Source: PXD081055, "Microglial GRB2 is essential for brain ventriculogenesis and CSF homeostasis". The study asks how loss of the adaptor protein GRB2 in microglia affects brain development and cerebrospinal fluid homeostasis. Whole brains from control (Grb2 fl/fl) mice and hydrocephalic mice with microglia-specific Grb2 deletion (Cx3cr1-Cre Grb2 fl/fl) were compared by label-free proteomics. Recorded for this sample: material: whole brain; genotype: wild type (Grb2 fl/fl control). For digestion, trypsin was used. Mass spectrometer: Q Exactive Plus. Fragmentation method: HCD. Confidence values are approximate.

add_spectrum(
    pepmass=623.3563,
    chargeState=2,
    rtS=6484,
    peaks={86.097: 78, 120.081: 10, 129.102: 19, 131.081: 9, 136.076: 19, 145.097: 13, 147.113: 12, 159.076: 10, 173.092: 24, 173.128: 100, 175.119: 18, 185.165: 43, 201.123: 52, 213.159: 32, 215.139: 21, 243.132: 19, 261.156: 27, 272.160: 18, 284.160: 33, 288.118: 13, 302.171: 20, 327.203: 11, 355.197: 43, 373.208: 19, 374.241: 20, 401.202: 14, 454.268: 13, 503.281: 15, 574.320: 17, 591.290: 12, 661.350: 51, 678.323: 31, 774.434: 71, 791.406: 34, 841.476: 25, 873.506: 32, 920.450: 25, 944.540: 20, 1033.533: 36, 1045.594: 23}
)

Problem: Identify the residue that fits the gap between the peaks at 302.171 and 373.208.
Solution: The gap comes to 71.037. The residue that fits is alanine (A), residue mass 71.037.

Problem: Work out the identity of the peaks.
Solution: {"86.097": "Imm-L/I", "129.102": "y1-H2O", "131.081": "int SA-CO", "145.097": "int TA-CO", "147.113": "y1", "159.076": "int SA", "173.092": "int TA", "173.128": "a2", "185.165": "int VL-CO", "201.123": "b2", "213.159": "int VL", "215.139": "int LT", "243.132": "int EL", "261.156": "y2", "272.160": "int TAV", "284.160": "b3-H2O", "288.118": "int SAE", "302.171": "b3", "355.197": "b4-H2O", "373.208": "b4", "374.241": "y3", "401.202": "int LSAE", "454.268": "b5-H2O", "503.281": "y4", "574.320": "y5", "661.350": "y6", "774.434": "y7", "873.506": "y8", "944.540": "y9", "1045.594": "y10"}

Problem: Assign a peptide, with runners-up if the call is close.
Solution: SLTAVLSAELNK
Match confidence: 0.99